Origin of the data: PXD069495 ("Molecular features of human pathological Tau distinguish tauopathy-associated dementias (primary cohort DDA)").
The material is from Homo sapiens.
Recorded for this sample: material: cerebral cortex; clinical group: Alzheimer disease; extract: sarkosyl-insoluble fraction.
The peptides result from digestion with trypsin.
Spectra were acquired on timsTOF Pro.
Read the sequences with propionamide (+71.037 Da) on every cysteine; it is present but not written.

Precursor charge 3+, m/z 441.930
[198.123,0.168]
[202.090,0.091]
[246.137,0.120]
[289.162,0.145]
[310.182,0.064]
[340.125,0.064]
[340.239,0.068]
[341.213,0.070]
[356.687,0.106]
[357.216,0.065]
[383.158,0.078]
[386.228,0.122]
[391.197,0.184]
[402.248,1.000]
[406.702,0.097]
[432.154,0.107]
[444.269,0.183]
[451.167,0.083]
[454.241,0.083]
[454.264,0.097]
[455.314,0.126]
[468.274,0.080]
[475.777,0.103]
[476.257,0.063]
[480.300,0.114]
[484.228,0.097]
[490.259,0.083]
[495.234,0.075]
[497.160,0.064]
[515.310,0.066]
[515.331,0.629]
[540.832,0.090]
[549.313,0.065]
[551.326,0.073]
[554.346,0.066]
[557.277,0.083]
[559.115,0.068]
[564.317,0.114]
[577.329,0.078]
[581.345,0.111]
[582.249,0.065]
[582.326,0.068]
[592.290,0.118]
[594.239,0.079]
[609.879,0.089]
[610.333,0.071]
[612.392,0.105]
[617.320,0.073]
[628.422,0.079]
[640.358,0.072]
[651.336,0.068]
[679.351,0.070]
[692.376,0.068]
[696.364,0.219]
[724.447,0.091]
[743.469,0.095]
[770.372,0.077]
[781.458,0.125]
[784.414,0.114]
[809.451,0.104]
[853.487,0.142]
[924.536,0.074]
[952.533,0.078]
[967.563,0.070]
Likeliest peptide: DLKPQNLLINR 99%
Modifications: none
Matched intensity: 41%
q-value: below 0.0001
Measured neutral mass: 1322.768 Da
Stretches of unproven order: D1-K3, N10-R11
Assigned peaks:
* 289.162 = y2
* 357.216 = b3
* 402.248 = y3
* 454.264 = b4
* 475.777 = y8-17^2+
* 515.331 = y4
* 564.317 = b5-18
* 582.326 = b5
* 628.422 = y5
* 679.351 = b6-17
* 696.364 = b6
* 781.458 = a7
* 809.451 = b7
* 853.487 = y7-17
* 967.563 = y8